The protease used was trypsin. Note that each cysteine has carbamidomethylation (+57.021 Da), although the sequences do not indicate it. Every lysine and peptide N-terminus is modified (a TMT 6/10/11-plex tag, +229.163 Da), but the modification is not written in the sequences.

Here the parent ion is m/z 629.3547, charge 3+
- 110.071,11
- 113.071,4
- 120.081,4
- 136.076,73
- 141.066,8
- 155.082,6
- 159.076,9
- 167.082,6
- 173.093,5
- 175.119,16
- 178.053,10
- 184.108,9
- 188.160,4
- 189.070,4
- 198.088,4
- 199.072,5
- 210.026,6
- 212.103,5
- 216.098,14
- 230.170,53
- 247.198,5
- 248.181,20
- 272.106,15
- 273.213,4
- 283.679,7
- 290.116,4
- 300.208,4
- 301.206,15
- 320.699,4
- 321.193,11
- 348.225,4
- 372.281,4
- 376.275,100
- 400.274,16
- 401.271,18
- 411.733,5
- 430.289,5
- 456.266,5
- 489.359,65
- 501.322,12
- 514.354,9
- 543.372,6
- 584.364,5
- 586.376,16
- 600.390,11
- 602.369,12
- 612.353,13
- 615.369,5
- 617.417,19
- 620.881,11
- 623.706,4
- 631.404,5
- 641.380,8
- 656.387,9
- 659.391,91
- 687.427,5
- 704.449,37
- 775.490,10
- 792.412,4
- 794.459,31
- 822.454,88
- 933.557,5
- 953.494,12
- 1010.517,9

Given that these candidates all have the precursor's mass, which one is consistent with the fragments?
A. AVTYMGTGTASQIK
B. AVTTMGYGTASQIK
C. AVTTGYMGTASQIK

Pick C, AVTTGYMGTASQIK.

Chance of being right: 0.99
What each peak is:
* 136.076 = Y immonium
* 141.066 = int(TG-H2O)
* 155.082 = int(TA-H2O)
* 159.076 = int(TG)
* 173.093 = int(TA)
* 189.070 = int(MG)
* 198.088 = int(SQ-H2O)
* 216.098 = int(SQ)
* 230.170 = intact tag
* 272.106 = int(MGT-H2O)
* 273.213 = a1
* 290.116 = int(MGT)
* 301.206 = b1
* 372.281 = a2
* 376.275 = y1
* 400.274 = b2
* 489.359 = y2
* 501.322 = b3
* 584.364 = b4-H2O
* 600.390 = y3-NH3
* 602.369 = b4
* 617.417 = y3
* 641.380 = b5-H2O
* 659.391 = b5
* 687.427 = y4-NH3
* 704.449 = y4
* 775.490 = y5
* 794.459 = a6
* 822.454 = b6
* 933.557 = y7
* 953.494 = b7
* 1010.517 = b8